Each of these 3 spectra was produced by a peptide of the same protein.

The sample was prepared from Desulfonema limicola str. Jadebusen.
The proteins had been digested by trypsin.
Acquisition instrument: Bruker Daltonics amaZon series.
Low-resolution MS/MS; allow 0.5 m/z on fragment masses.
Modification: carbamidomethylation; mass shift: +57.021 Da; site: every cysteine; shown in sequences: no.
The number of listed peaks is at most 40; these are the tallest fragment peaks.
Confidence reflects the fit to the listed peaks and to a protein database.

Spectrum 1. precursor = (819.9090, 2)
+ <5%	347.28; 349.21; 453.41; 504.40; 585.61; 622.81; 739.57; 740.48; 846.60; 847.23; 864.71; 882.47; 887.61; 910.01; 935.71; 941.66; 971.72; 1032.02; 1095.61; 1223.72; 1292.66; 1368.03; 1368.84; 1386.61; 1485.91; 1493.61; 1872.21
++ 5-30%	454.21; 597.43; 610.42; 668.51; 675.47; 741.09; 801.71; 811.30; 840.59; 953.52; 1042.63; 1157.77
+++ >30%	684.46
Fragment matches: y3 347.28, b6 597.43, y6 668.51, y13-18^2 675.47, y13^2 684.46, y7 739.57, y7 M+1 740.48, y14^2 741.09, precursor-18^2 811.30, y8 840.59, b9-18 882.47, y9 941.66, b10-18 953.52, b10 971.72, y10 1042.63, y11 1157.77, b13 1292.66
Proposed peptide: TGLPIDTTTAGTYTVK
Estimated confidence: almost certain
Lower-ranked matches: none

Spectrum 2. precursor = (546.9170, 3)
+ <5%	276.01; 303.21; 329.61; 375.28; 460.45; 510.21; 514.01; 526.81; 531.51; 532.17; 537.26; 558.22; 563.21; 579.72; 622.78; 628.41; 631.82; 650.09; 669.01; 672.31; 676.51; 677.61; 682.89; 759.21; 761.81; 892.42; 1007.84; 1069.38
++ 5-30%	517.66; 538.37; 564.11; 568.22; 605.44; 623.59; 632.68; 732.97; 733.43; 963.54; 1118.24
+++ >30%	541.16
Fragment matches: y2 276.01, y5^2 303.21, y3 375.28, b11^2 517.66, precursor-18^3 541.16, b12^2 568.22, y5 605.44, y13^2 631.82, b13^2 632.68, y6 676.51, b15^2 732.97, b9 892.42, b10 963.54
Proposed peptide: YNVSDAAGNAATEVTR
Estimated confidence: almost certain
Lower-ranked matches: none

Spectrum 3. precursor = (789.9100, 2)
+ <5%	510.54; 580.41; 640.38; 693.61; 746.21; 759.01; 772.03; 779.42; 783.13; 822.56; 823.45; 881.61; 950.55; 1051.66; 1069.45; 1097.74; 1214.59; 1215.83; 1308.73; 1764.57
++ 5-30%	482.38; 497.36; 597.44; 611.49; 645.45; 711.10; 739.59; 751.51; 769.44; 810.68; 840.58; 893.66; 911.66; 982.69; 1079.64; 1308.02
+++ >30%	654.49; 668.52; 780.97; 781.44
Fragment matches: b5 482.38, y4 510.54, b6-17 580.41, b6 597.44, y5 611.49, y13-18^2 645.45, y13^2 654.49, y6 668.52, y14^2 711.10, y7 739.59, b8-18 751.51, b8 769.44, precursor-18^2 780.97, y8 810.68, b9-18 822.56, b9 840.58, y9 881.61, b10-18 893.66, b10 911.66, b11-18 950.55, y10 982.69, b12-18 1051.66, y11-18 1079.64, y11 1097.74, b13-17 1215.83, y13 1308.02
Proposed peptide: TGLPIDTAAAGTYTVK
Estimated confidence: almost certain
Lower-ranked matches: none

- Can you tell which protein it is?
  Immunoglobulin-like fold-containing and DUF5011 (dnl_07800, A0A975B4D6).

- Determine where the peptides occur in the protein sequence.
  YNVSDAAGNAATEVTR (234-249), TGLPIDTAAAGTYTVK (302-317), TGLPIDTTTAGTYTVK (470-485).

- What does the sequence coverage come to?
  8%, that is 48 of 582 residues.